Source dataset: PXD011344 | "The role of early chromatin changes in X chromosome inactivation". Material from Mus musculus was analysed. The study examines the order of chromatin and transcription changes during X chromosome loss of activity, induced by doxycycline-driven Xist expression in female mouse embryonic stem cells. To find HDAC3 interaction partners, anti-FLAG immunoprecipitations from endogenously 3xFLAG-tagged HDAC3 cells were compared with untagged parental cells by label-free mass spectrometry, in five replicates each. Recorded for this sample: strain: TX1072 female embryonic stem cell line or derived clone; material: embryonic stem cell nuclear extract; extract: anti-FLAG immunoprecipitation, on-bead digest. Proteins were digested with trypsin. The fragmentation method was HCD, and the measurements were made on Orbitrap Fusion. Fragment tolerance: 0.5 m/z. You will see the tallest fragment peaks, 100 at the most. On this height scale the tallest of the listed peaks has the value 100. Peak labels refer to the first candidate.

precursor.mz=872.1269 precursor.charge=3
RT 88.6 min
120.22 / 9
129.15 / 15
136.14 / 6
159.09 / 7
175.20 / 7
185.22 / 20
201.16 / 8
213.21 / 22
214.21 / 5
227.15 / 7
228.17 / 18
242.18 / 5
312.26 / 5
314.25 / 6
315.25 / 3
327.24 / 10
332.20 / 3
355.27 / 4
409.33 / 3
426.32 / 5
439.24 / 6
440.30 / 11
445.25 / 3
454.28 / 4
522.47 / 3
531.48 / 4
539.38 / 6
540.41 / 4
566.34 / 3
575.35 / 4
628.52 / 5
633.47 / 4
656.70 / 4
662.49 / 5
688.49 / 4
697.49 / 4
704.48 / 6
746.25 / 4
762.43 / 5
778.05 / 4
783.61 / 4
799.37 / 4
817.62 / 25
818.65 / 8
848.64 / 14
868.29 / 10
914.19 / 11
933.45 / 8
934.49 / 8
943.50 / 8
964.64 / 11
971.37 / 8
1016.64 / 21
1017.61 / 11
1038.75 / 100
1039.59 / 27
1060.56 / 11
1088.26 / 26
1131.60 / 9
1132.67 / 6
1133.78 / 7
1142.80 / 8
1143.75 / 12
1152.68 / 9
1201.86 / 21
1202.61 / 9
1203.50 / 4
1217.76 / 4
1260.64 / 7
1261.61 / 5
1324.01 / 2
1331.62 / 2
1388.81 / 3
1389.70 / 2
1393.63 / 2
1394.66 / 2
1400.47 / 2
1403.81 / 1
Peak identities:
- y1 +R, 175.20
- y9, 1016.64
- y10 +D, 1131.60
- y10++, 566.34
- y11 +E, 1260.64
- y12 +K, 1388.81
- y18++, 1038.75
- y19++ +V, 1088.26
- y21++ +VQ, 1201.86
- b2 +IV, 213.21
- b3 +V, 312.26
- b4 +Q, 440.30
- b5 +V, 539.38
- b5-NH3, 522.47
- a2, 185.22
- b15++ or y7, 848.64
- imm(W), 159.09
- y9 isotope, 1017.61
- y10 isotope, 1132.67
- y11 isotope, 1261.61
- y12 isotope, 1389.70
Possible peptides: {"IVVQVPSTWCLKEDPATMSLLQR": "99%"}
Calculated monoisotopic mass: 2613.3659 Da; Precursor error: -2.7 ppm; Matched intensity: 44%; Bonds covered: 9 of 22; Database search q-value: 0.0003; Order taken from the database: I1-V2, P6-L11, P15-Q22